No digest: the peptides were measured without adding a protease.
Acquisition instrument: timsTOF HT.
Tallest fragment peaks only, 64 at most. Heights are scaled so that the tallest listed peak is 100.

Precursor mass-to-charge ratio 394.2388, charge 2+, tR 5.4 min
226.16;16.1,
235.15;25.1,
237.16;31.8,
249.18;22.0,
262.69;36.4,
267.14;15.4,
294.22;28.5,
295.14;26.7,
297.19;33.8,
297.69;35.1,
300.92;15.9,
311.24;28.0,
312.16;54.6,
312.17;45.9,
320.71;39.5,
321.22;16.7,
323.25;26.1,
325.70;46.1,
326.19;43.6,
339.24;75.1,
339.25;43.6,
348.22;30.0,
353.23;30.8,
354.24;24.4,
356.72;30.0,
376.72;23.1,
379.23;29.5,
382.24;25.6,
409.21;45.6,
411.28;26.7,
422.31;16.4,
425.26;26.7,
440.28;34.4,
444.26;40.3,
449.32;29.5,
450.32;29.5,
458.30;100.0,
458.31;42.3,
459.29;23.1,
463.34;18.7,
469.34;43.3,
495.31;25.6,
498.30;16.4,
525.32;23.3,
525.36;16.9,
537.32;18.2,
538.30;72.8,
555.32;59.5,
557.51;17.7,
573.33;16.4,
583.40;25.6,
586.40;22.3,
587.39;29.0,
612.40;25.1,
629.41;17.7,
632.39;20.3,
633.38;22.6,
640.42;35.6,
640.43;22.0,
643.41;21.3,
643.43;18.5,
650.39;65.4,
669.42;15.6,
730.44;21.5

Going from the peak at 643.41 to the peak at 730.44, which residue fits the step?
The peaks are 87.03 apart, matching serine (S) with residue mass 87.03.

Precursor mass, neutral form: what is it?
Neutral mass = 2 × (m/z − 1.00728) = 786.463 Da.

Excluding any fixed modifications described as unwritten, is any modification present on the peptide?
No, there is none to report.

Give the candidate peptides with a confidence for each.
GSGKPKLT
Certainty: 99%

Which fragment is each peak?
m/z 312.16: b4-H2O
m/z 325.70: b7-H2O²⁺
m/z 339.24: int. PKL
m/z 356.72: y7-H2O²⁺
m/z 440.28: y4-H2O
m/z 458.30: y4
m/z 537.32: b6-H2O
m/z 538.30: b6-NH3
m/z 555.32: b6
m/z 586.40: y5
m/z 643.41: y6
m/z 650.39: b7-H2O
m/z 730.44: y7

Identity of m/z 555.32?
It is b6 at m/z 555.32: the first 6 residues (GSGKPK), charge 1+.

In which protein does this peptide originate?
Tricarboxylate transport protein, mitochondrial (Slc25a1, Q8JZU2), residues 16 to 23.